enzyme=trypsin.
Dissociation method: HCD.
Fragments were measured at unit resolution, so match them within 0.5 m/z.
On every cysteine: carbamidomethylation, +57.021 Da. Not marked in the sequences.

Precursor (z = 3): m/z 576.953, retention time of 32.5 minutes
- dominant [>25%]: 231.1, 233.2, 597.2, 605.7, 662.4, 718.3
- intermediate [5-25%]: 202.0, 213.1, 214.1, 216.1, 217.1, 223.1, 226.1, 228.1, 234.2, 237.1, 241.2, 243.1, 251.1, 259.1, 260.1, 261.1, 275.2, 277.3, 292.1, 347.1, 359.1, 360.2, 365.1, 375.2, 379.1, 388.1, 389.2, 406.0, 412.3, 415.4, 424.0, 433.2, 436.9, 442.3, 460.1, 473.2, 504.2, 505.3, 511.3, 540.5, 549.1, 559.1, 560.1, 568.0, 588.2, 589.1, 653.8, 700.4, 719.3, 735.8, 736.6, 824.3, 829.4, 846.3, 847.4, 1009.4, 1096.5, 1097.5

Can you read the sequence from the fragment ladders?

From precursor m/z 576.953 and charge 3+, the neutral mass comes to 1727.837 Da.

y ladder (C-terminus first), start = water + proton (19.018):
y2 275.2: +256.2 = possibly K/Q + K/Q
y3 389.2: +114.0 = N
y4 504.2: +115.0 = D
y6 718.3: +214.1 = tentatively D + V, or L/I + T, order unknown
y7 846.3: +128.0 = K/Q
y8 1009.4: +163.1 = Y
y9 1096.5: +87.1 = S
From the final y ion to the full peptide (MH+): 632.3 = an unresolved gap

b series, read from the N-terminus, starting from a proton (1.007):
b2 259.1: +258.1 = possibly E + E
b3 406.0: +146.9 = F

From b 406.0, y 1096.5 and the neutral mass: 227.4 = tentatively A + R, or K/Q + V, or L/I + N, order unknown

That gives [gap 258.1]F[gap 227.4]SY(K/Q)[gap 214.1]DN[gap 256.2]; these steps do not settle the rest.

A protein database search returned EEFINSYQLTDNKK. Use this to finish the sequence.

- EE: calculated 258.085, observed 258.1
- IN: calculated 227.127, observed 227.4
- LT: calculated 214.132, observed 214.1
- KK: calculated 256.190, observed 256.2
Its calculated mass is 1727.837 Da, and the precursor gives 1727.837.

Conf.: confident
Annotation: 275.2 = y2; 389.2 = y3; 504.2 = y4; 718.3 = y6; 846.3 = y7; 1009.4 = y8; 1096.5 = y9; 549.1 = y9++; 605.7 = y10++; 662.4 = y11++; 735.8 = y12++; 259.1 = b2; 406.0 = b3; 442.3 = b7++; 700.4 = y6-H2O; 829.4 = y7-NH3; 388.1 = b3-H2O; 433.2 = b7-H2O++; 231.1 = a2; 719.3 = y6 13C; 847.4 = y7 13C; 1097.5 = y9 13C